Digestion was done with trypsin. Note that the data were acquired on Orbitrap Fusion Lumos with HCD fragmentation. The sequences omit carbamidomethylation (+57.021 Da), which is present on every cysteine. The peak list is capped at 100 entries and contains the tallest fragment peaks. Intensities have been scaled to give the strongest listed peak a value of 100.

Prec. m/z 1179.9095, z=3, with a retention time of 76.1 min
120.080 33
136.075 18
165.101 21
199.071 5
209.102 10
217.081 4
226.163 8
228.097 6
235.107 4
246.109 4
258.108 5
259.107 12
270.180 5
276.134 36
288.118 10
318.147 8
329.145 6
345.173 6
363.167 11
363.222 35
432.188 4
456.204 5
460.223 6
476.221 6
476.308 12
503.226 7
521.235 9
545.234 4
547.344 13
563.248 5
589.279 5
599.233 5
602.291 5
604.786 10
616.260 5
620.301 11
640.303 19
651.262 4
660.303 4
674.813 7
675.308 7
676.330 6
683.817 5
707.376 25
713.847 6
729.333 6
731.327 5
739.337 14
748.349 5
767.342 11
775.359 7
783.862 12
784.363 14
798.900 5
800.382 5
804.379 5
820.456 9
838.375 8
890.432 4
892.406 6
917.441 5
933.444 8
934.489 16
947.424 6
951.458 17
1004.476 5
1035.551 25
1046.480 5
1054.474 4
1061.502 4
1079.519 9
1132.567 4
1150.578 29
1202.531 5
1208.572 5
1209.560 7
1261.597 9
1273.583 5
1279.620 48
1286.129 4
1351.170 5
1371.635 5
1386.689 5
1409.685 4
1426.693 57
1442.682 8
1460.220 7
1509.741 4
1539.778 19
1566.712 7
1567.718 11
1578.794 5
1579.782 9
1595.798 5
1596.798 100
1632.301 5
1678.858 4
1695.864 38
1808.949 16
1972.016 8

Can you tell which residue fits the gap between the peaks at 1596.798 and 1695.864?
Peak-to-peak difference 99.066; matches valine (V), residue mass 99.068.

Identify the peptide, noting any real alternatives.
1. FQSSAVM(ox)ALQEASEAYLVGLFEDTNLCAIHAK(+8) (0.99)

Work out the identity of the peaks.
1596.798 = y14 | 1426.693 = y12 | 1695.864 = y15 | 276.134 = b2 | 363.222 = y3 | 120.080 = immonium F | 1150.578 = y10 | 1035.551 = y9 | 707.376 = y6 | 1539.778 = y13 | 136.075 = immonium Y | 951.458 = b9 | 934.489 = y8 | 1808.949 = y16 | 547.344 = y5 | 476.308 = y4 | 259.107 = b2-NH3 | 363.167 = b3 | 1567.718 = b15 isotope | 767.342 = b7 | 620.301 = b6 | 209.102 = int HA | 288.118 = int EAS | 1579.782 = y14-NH3 | 521.235 = b5 | 1261.597 = b12-H2O | 1079.519 = b10 | 820.456 = y7 | 838.375 = b8 | 1972.016 = y17 | 226.163 = y2 | 933.444 = b9-H2O | 318.147 = int AVM(ox) | 503.226 = b5-H2O | 1566.712 = b15 | 228.097 = int SSA-H2O | 713.847 = y12++ | 329.145 = int QEA | 460.223 = int M(ox)ALQ | 199.071 = int SE-H2O | 1208.572 = b11 | 602.291 = b6-H2O | 258.108 = int QE | 1578.794 = y14-H2O | 270.180 = int LVG | 798.900 = y14++ | 1061.502 = b10-H2O | 246.109 = int SSA | 1678.858 = y15-NH3 | 1132.567 = y10-H2O | 235.107 = int AY | 432.188 = b4-H2O | 217.081 = int SE

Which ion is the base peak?
The peak at m/z 1596.798 belongs to y14, i.e. the last 14 residues (GLFEDTNLCAIHAK), charge 1+.